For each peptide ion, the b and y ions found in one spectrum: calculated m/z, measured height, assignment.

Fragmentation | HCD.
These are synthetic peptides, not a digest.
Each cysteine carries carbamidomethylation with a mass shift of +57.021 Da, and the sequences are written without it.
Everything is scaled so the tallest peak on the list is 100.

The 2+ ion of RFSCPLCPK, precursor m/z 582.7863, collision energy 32
147.113 = 32 y1
244.166 = 100 y2
276.123 = 3 b4^2
324.650 = 12 b5^2
381.192 = 5 b6^2
391.209 = 1 b3
404.196 = 21 y3
461.207 = 1 b7^2
517.280 = 2 y4
551.240 = 40 b4
614.333 = 6 y5
648.292 = 3 b5
761.376 = 51 b6
774.364 = 2 y6
861.396 = 2 y7
921.407 = 67 b7
1008.464 = 3 y8

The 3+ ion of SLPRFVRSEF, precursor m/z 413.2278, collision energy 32
166.086 = 6 y1
201.123 = 4 b2
470.754 = 2 y7^2
519.280 = 100 y8^2
575.822 = 2 y9^2
637.330 = 2 y5
784.399 = 6 y6

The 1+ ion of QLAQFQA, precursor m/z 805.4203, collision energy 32
218.114 = 27 y2
242.150 = 55 b2
313.187 = 100 b3
365.182 = 29 y3
441.246 = 34 b4
493.241 = 12 y4
588.314 = 20 b5
716.373 = 8 b6

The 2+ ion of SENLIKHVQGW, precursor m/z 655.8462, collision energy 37
205.097 = 46 y1
217.082 = 100 b2
262.119 = 32 y2
331.125 = 81 b3
390.177 = 13 y3
411.727 = 6 b7^2
444.209 = 32 b4
626.305 = 36 y5
754.399 = 30 y6
867.484 = 25 y7
921.515 = 13 b8
980.568 = 6 y8
1094.611 = 8 y9

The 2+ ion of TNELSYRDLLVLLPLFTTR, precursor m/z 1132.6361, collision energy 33
175.119 = 74 y1
216.098 = 25 b2
276.167 = 12 y2
345.140 = 38 b3
603.312 = 12 b10^2
709.388 = 10 b12^2
734.420 = 64 y6
847.504 = 29 y7
860.511 = 12 y14^2
864.421 = 15 b7
960.588 = 100 y8
979.448 = 30 b8
1059.656 = 28 y9
1092.532 = 18 b9
1172.740 = 18 y10
1205.616 = 30 b10
1285.824 = 44 y11
1304.684 = 15 b11
1400.851 = 46 y12
1417.769 = 29 b12
1530.853 = 56 b13

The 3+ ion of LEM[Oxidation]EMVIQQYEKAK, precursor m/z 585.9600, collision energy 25
147.113 = 7 y1
218.150 = 3 y2
243.134 = 42 b2
319.679 = 1 y5^2
346.245 = 3 y3
383.708 = 1 y6^2
390.169 = 2 b3
447.738 = 3 y7^2
475.287 = 2 y4
504.280 = 16 y8^2
519.212 = 1 b4
553.814 = 3 y9^2
619.334 = 5 y10^2
638.351 = 7 y5
650.252 = 4 b5
683.855 = 10 y11^2
749.321 = 11 b6
757.373 = 100 y12^2
766.409 = 9 y6
821.894 = 46 y13^2
862.405 = 4 b7
894.468 = 11 y7
990.463 = 2 b8
1007.552 = 4 y8
1106.620 = 2 y9

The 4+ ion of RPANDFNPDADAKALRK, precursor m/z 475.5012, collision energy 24
254.161 = 3 b2
277.638 = 7 b5^2
325.198 = 2 b3
343.737 = 9 y6^2
351.172 = 3 b6^2
362.208 = 20 y10^3
408.193 = 8 b7^2
436.769 = 5 y8^2
439.241 = 5 b4
487.335 = 2 y4
494.283 = 5 y9^2
542.809 = 100 y10^2
554.268 = 46 b5
599.831 = 39 y11^2
673.365 = 2 y12^2
686.467 = 1 y6
701.337 = 14 b6
815.379 = 5 b7

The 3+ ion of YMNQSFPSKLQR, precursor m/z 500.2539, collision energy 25
175.119 = 1 y1
295.111 = 10 b2
364.724 = 11 y6^2
409.154 = 2 b3
416.262 = 3 y3
438.259 = 4 y7^2
481.775 = 9 y8^2
544.357 = 1 y4
545.804 = 9 y9^2
602.825 = 100 y10^2
624.245 = 1 b5
631.389 = 2 y5
668.346 = 34 y11^2
728.441 = 14 y6
875.510 = 2 y7
962.542 = 4 y8

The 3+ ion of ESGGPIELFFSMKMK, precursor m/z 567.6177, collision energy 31
147.113 = 22 y1
217.082 = 7 b2
278.153 = 24 y2
312.664 = 11 y5^2
386.198 = 17 y6^2
406.248 = 21 y3
459.732 = 18 y7^2
516.274 = 17 y8^2
537.289 = 20 y4
541.262 = 4 b6
580.796 = 50 y9^2
624.321 = 87 y5
637.338 = 33 y10^2
670.304 = 8 b7
685.864 = 100 y11^2
714.375 = 28 y12^2
742.886 = 43 y13^2
771.389 = 98 y6
783.388 = 2 b8
786.402 = 11 y14^2
918.458 = 90 y7
1031.542 = 45 y8
1160.584 = 47 y9
1273.668 = 10 y10

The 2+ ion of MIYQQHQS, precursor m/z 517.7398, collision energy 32
234.108 = 7 y2
245.132 = 35 b2
371.167 = 43 y3
395.678 = 3 y6^2
408.195 = 4 b3
499.226 = 16 y4
627.284 = 14 y5
790.348 = 100 y6
903.432 = 17 y7

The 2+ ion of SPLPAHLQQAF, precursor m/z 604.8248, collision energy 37
166.086 = 71 y1
185.092 = 100 b2
237.123 = 18 y2
298.176 = 24 b3
302.166 = 2 b6^2
358.708 = 1 b7^2
365.182 = 4 y3
395.229 = 3 b4
422.737 = 6 b8^2
466.266 = 4 b5
486.767 = 2 b9^2
493.241 = 1 y4
603.325 = 12 b6
716.409 = 13 b7
743.383 = 8 y6
814.421 = 3 y7
844.468 = 16 b8
911.473 = 15 y8
972.526 = 5 b9
1024.557 = 2 y9

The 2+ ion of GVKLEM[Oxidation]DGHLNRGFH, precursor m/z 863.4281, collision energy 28
156.077 = 43 y1
398.276 = 29 b4
527.319 = 29 b5
630.311 = 29 y5
721.336 = 29 y12^2
743.395 = 29 y6
785.383 = 43 y13^2
785.893 = 100 b14^2
789.381 = 43 b7
937.475 = 71 y8
1199.537 = 14 y10
1328.580 = 14 y11

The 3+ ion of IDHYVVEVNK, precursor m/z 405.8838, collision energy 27
147.113 = 22 y1
180.616 = 2 y3^2
229.118 = 18 b2
245.137 = 3 y4^2
261.156 = 65 y2
265.124 = 2 b4^2
294.671 = 9 y5^2
314.658 = 4 b5^2
360.224 = 55 y3
366.177 = 51 b3
489.267 = 100 y4
494.267 = 12 y8^2
529.241 = 58 b4
535.269 = 1 b9^2
551.780 = 55 y9^2
588.335 = 55 y5
628.309 = 82 b5
687.404 = 14 y6
727.377 = 10 b6
850.467 = 20 y7
856.420 = 4 b7